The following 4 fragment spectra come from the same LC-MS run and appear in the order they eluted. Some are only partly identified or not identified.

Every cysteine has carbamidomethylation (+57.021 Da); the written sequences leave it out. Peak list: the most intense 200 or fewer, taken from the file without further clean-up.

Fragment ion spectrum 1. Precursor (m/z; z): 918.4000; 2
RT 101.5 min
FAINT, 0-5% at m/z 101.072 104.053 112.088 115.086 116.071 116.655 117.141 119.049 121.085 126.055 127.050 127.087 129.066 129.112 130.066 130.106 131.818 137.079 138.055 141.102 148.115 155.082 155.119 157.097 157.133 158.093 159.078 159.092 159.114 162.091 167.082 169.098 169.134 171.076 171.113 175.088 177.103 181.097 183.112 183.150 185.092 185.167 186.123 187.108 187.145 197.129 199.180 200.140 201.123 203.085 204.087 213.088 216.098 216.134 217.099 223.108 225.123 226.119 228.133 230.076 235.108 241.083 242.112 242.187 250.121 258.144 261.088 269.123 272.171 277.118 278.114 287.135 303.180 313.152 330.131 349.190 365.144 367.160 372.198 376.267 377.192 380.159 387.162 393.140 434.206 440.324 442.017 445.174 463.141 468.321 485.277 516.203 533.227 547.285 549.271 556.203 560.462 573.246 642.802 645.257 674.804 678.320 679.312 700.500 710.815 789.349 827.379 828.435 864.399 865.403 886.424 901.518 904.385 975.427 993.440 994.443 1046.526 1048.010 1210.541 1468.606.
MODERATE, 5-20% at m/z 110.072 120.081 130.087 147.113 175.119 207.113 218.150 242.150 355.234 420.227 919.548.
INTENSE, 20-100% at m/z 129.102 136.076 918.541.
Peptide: FSYNDSKEWEEAMAK picked at isotope +1
ID confidence: fairly confident, 85%
Calculated mass: 1833.7880 Da
Peak annotations:
147.11: y1
218.15: y2
349.19: y3
420.23: y4
549.27: y5
678.32: y6
864.40: y7
993.44: y8
235.11: b2
129.10: y1-H2O
130.09: y1-NH3
200.14: y2-H2O
201.12: y2-NH3
975.43: y8-H2O
710.82: y12-NH3^2
217.10: b2-H2O
380.16: b3-H2O
1468.61: b12-H2O
207.11: a2
175.09: internal-AM-CO
203.09: internal-AM
216.13: internal-SK
230.08: internal-ND
250.12: internal-YN-CO
258.14: internal-KE
278.11: internal-YN
330.13: internal-EEA
365.14: internal-SYN
393.14: internal-YND
445.17: internal-EWE
104.05: imm(M)
120.08: imm(F)
136.08: imm(Y)
159.09: imm(W)
121.09: imm(F) M+1
137.08: imm(Y) M+1
148.12: y1 M+1
865.40: y7 M+1
994.44: y8 M+1

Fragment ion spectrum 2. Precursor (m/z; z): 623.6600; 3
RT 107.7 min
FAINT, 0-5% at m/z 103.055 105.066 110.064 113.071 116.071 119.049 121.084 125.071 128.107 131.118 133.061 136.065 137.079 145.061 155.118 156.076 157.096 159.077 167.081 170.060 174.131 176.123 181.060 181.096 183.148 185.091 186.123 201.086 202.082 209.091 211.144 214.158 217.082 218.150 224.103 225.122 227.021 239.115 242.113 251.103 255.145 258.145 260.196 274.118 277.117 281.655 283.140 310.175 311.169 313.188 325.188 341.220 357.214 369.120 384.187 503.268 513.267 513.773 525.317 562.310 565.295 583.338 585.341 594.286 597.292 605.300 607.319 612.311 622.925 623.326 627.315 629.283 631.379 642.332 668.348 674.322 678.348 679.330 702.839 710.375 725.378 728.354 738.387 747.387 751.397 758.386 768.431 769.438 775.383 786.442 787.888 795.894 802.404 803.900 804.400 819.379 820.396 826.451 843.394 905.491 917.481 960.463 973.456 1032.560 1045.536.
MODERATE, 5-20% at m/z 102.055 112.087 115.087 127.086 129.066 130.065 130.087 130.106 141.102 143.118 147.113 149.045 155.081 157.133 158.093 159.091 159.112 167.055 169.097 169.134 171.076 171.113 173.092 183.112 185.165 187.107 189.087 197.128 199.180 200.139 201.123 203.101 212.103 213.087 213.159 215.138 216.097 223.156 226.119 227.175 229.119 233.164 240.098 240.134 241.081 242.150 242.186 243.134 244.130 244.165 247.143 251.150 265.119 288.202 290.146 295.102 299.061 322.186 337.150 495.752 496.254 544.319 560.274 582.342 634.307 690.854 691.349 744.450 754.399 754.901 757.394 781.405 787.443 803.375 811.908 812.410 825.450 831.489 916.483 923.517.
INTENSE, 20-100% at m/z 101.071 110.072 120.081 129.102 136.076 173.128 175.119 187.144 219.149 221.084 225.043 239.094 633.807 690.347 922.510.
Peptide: FVDKLFEAVEEGRSSR
ID confidence: fairly confident, 90%
Calculated mass: 1867.9428 Da
Peak annotations:
175.12: y1
562.31: y5
281.66: y5^2
820.40: y7
495.75: y9^2
560.27: y10^2
633.81: y11^2
690.35: y12^2
754.40: y13^2
503.27: y13^3
811.91: y14^2
247.14: b2
158.09: y1-NH3
674.32: y6-NH3
803.38: y7-NH3
973.46: y9-NH3
585.34: b5-H2O
795.89: b14-NH3^2
219.15: a2
357.21: internal-DKL
102.06: imm(E)
112.09: imm(R-NH3)
120.08: imm(F)
121.08: imm(F) M+1
176.12: y1 M+1
496.25: y9^2 M+1
634.31: y11^2 M+1
690.85: y12^2 M+1
754.90: y13^2 M+1
812.41: y14^2 M+1

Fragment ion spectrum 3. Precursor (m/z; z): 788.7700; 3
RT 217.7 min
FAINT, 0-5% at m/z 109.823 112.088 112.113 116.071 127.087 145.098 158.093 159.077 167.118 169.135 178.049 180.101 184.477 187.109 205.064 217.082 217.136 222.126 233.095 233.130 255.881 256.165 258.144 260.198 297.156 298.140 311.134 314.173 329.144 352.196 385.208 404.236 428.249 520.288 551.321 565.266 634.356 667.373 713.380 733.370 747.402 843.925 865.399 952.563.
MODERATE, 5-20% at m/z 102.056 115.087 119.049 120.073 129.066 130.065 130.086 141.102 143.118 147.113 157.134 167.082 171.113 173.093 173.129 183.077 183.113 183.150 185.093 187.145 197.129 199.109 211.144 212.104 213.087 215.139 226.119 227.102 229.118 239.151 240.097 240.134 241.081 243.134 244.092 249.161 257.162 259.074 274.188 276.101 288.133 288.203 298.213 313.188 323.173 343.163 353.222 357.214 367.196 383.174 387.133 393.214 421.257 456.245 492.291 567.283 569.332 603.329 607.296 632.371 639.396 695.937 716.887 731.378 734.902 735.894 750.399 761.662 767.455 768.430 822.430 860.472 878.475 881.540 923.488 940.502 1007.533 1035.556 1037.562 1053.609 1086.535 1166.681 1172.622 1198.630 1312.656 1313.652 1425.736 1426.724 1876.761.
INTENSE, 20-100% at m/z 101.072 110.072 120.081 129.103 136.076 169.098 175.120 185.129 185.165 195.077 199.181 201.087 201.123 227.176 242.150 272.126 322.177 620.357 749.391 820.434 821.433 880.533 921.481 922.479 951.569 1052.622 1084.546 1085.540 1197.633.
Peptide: LLAEAALQKLDLYTAEQAFVR picked at isotope +1
ID confidence: fairly confident, 90%
Calculated mass: 2362.2896 Da
Peak annotations:
175.12: y1
274.19: y2
421.26: y3
492.29: y4
620.36: y5
749.39: y6
820.43: y7
921.48: y8
1084.55: y9
1197.63: y10
1312.66: y11
1425.74: y12
713.38: y12^2
227.18: b2
298.21: b3
569.33: b6
1166.68: b11
158.09: y1-NH3
257.16: y2-NH3
603.33: y5-NH3
551.32: b6-H2O
199.18: a2
145.10: internal-TA-CO
157.13: internal-LA-CO
173.09: internal-TA
183.08: internal-AE-H2O
185.13: internal-LA
201.09: internal-AE
201.12: internal-LD-CO
229.12: internal-LD
242.15: internal-LQ
256.17: internal-AAL
272.13: internal-AEA
311.13: internal-AEQ-H2O
313.19: internal-ALQ
314.17: internal-LAE
329.14: internal-AEQ
343.16: internal-AEAA
357.21: internal-KLD
385.21: internal-LAEA
101.07: imm(Q)
102.06: imm(E)
112.09: imm(R-NH3)
120.08: imm(F)
136.08: imm(Y)
750.40: y6 M+1
821.43: y7 M+1
822.43: y7 M+2
922.48: y8 M+1
923.49: y8 M+2
1085.54: y9 M+1
1086.54: y9 M+2
1198.63: y10 M+1
1313.65: y11 M+1

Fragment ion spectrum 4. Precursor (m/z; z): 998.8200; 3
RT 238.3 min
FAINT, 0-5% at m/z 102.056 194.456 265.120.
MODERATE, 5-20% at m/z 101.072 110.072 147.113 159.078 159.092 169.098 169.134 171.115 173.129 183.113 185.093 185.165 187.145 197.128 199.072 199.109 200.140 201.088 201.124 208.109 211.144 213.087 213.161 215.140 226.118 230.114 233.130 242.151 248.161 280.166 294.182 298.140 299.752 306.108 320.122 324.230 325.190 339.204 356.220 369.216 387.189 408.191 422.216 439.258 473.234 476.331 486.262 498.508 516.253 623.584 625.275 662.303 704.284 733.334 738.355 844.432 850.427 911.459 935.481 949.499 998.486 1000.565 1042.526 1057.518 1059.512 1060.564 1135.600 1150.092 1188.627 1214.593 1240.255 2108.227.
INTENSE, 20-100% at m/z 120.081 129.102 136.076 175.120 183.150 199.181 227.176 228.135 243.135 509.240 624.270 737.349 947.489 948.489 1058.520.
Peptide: LLEETQLDMNEFDNLLQPIIDTCTK picked at isotope +1
ID confidence: leaning, 70%
Could also be: LLEETQLDMNEFDN[Deamidated]LLQPIIDTCTK (doubtful, 5%); LLEETQLDMN[Deamidated]EFDNLLQPIIDTCTK (doubtful, 5%)
Peak annotations for the leading candidate:
147.11: y1
248.16: y2
408.19: y3
509.24: y4
624.27: y5
737.35: y6
850.43: y7
947.49: y8
1188.63: y10
227.18: b2
356.22: b3
129.10: y1-H2O
1058.52: y9-NH3
199.18: a2
998.49: p^3
324.23: internal-PII
339.20: internal-LQP
439.26: internal-PIID
101.07: imm(Q)
102.06: imm(E)
120.08: imm(F)
625.28: y5 M+1
738.36: y6 M+1
948.49: y8 M+1
949.50: y8 M+2

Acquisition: Organism(s): Homo sapiens. Sample details: material: primary fibroblasts; treatment: untreated control; extract: nuclear protein fraction; method: LC-MS/MS Q Exactive, data-dependent, label-free. Proteolysis: trypsin. Fragmentation = HCD.